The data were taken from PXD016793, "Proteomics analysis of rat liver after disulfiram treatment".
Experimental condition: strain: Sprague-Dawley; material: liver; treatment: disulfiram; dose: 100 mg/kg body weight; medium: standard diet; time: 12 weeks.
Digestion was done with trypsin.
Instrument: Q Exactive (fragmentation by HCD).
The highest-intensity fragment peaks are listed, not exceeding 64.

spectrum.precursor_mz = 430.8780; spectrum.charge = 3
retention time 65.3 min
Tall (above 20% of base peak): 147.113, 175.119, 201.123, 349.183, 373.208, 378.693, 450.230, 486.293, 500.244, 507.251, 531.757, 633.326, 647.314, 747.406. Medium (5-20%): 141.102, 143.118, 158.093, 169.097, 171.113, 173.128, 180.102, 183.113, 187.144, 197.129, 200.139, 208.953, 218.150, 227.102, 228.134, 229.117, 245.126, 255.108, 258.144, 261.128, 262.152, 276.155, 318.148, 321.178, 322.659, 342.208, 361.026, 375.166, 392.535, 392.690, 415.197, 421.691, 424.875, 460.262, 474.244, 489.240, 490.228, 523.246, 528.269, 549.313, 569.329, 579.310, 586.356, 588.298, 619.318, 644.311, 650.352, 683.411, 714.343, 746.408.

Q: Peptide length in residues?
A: It has 11 residues.

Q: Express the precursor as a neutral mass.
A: 1289.612 Da, calculated as (m/z − 1.00728) × 3.

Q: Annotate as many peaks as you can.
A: 158.093 is y1-NH3, 175.119 is y1, 201.123 is a2, 229.117 is b2, 245.126 is y2-NH3, 262.152 is y2, 322.659 is y6++, 349.183 is y3, 392.535 is y10+++, 392.690 is b6++, 424.875 is p-H2O+++, 450.230 is y4, 474.244 is y8++, 489.240 is y5-H2O, 490.228 is y5-NH3, 500.244 is b4, 507.251 is y5, 523.246 is y9-NH3++, 531.757 is y9++, 588.298 is y10++, 619.318 is a5, 644.311 is y6, 647.314 is b5

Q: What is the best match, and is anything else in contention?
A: DLDRFHGTSSR - almost certain